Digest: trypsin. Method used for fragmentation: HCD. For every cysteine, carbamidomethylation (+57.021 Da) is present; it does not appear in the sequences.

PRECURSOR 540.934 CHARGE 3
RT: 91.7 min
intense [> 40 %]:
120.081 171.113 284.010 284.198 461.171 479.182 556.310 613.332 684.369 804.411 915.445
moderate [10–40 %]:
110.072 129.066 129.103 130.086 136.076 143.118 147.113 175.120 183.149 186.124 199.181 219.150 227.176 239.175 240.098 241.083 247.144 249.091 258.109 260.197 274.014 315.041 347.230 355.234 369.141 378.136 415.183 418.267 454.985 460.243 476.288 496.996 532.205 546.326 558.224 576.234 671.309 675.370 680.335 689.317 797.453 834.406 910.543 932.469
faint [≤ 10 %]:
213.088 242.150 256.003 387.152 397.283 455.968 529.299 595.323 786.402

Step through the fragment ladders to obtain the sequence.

A precursor at m/z 540.934 with charge 3+ means a neutral mass of 1619.780 Da.

y ions in order from the C-terminus, measured from water plus a proton (19.018):
y1 147.113: +128.095 = K
y2 260.197: +113.084 = L/I
y3 347.230: +87.033 = S
y4 418.267: +71.037 = A
y5 546.326: +128.059 = Q
y6 675.370: +129.044 = E
y7 804.411: +129.041 = E
y8 932.469: +128.058 = Q
Delta mass, final y ion to intact peptide (MH+): 688.32 = a gap (residues unknown)

In the b series, reading runs from the N-terminus and begins at a proton (1.007):
b2 249.091: +248.084 = a mass that would fit M(+15.99) + T
b3 378.136: +129.045 = E
b4 479.182: +101.046 = T
b5 576.234: +97.052 = P
b6 689.317: +113.083 = L/I

Partial sequence: [248.084]ETPLQEEQASLK. Each L may be isoleucine.

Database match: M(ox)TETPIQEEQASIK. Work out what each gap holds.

248.084 = M(ox)T (calculated 248.083)
Total: 1619.771 Da calculated, 1619.780 Da from the precursor.

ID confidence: high
Ion assignments: 129.103 = y1-H2O; 130.086 = y1-NH3; 147.113 = y1; 240.098 = internal QE-H2O; 242.150 = internal IQ; 249.091 = b2; 258.109 = internal QE; 260.197 = y2; 347.230 = y3; 369.141 = internal QEE-H2O; 378.136 = b3; 387.152 = internal QEE; 415.183 = b4-CH4SO; 418.267 = y4; 461.171 = b4-H2O; 479.182 = b4; 529.299 = y5-NH3; 546.326 = y5; 558.224 = b5-H2O; 576.234 = b5; 613.332 = y11-H2O^2+; 671.309 = b6-H2O; 675.370 = y6; 689.317 = b6; 786.402 = y7-H2O; 804.411 = y7; 915.445 = y8-NH3; 932.469 = y8